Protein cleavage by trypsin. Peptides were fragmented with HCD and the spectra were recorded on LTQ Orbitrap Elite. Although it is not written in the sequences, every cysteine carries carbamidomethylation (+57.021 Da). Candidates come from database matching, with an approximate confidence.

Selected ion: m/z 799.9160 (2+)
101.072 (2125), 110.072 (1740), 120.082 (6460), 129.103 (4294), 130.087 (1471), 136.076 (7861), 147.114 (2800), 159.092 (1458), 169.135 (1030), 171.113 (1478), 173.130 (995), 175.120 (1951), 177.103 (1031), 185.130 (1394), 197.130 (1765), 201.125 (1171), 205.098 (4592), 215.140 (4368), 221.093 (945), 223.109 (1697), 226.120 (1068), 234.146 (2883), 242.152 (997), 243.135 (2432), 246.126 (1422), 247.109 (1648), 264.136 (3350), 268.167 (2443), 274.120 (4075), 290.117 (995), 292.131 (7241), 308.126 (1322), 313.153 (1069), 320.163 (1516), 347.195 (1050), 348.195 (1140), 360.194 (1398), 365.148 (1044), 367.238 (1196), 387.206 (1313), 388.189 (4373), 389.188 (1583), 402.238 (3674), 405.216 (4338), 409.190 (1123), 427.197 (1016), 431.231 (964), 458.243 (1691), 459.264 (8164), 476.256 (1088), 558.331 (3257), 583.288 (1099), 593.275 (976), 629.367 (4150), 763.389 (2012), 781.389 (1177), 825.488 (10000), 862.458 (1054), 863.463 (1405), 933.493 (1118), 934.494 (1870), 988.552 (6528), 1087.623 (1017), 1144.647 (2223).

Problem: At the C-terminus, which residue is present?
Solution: Residue: lysine (K).

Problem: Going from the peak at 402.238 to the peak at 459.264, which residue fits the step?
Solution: The two peaks differ by 57.026; this matches glycine (G), residue mass 57.021.

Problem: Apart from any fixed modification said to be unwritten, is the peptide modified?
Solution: None to report.

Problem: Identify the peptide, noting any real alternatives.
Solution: FGSYGVYPVAVGPASK
Chance of being right: 0.99
Also possible: nothing close

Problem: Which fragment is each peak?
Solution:
m/z 120.082: imm(F)
m/z 129.103: y1-H2O
m/z 130.087: y1-NH3
m/z 136.076: imm(Y)
m/z 147.114: y1
m/z 169.135: internal-PV-CO
m/z 171.113: internal-VA
m/z 177.103: a2
m/z 197.130: internal-PV
m/z 205.098: b2
m/z 221.093: internal-YG
m/z 226.120: internal-GPA
m/z 234.146: y2
m/z 264.136: a3
m/z 268.167: internal-PVA
m/z 274.120: b3-H2O
m/z 290.117: internal-GSY-H2O
m/z 292.131: b3
m/z 308.126: internal-GSY
m/z 313.153: internal-GPAS
m/z 320.163: internal-YGV
m/z 360.194: internal-VYP
m/z 365.148: internal-GSYG
m/z 367.238: internal-PVAV
m/z 402.238: y4
m/z 431.231: internal-YPVA
m/z 459.264: y5
m/z 558.331: y6
m/z 593.275: b6-H2O
m/z 629.367: y7
m/z 825.488: y9
m/z 988.552: y10
m/z 1087.623: y11
m/z 1144.647: y12

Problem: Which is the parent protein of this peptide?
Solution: Trehalose-phosphatase (TPS2, Q5AI14), residues 792 to 807.

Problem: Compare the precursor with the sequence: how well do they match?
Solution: Against the calculated m/z of 799.9143, the error is +2.1 ppm.